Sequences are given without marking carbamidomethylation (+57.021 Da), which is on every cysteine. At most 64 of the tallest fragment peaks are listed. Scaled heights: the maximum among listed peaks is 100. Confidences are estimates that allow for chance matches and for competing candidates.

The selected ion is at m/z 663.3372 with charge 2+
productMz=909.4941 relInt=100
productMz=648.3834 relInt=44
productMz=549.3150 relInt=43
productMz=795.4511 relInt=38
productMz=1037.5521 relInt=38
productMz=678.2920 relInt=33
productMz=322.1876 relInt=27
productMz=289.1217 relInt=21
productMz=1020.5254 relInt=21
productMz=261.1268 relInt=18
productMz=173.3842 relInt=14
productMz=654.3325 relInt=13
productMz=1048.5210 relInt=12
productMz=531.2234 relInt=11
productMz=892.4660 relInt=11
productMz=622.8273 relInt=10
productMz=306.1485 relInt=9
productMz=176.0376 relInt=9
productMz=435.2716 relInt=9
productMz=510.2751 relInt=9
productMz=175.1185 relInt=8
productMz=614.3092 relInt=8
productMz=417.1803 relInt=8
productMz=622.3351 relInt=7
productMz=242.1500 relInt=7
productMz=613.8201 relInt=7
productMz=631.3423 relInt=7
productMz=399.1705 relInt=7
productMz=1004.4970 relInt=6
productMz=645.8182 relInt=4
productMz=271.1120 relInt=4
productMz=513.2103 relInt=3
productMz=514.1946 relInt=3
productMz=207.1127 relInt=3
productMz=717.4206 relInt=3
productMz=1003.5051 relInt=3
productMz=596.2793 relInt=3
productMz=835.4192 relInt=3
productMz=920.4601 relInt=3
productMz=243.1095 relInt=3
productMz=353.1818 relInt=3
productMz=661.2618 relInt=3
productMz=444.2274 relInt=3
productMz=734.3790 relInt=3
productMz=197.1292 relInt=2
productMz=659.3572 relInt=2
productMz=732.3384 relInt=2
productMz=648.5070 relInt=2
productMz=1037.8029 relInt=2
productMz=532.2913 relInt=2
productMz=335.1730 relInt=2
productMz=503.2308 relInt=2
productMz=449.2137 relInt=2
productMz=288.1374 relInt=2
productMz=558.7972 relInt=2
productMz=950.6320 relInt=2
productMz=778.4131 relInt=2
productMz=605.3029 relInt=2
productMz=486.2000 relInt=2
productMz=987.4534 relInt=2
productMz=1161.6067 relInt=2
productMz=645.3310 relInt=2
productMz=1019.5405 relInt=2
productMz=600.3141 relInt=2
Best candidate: [+27.9949]-M[+15.9949]LQNFVNIFR (50%)
Neutral mass: 1324.660 Da
Matched peaks: 175.1185 = y1+, 176.0376 = b1+, 242.1500 = internal-LQ, 243.1095 = internal-QN, 261.1268 = a2+, 271.1120 = b2-H2O+, 289.1217 = b2+, 322.1876 = y2+, 353.1818 = b3-CH4SO+, 399.1705 = b3-H2O+, 417.1803 = b3+, 435.2716 = y3+, 503.2308 = a4+, 513.2103 = b4-H2O+, 514.1946 = b4-NH3+, 531.2234 = b4+, 532.2913 = y4-NH3+, 549.3150 = y4+, 631.3423 = precursor-CH4SO++, 648.3834 = y5+, 654.3325 = precursor-H2O++, 661.2618 = b5-NH3+, 678.2920 = b5+, 795.4511 = y6+, 892.4660 = y7-NH3+, 909.4941 = y7+, 987.4534 = b8-NH3+, 1020.5254 = y8-NH3+, 1037.5521 = y8+

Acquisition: The sample was prepared from Ferrimicrobium acidiphilum DSM 19497. Sample conditions: strain: DSM 19497; material: cells. Protease used: trypsin. Fragmentation was carried out by HCD, with Orbitrap Fusion as the instrument.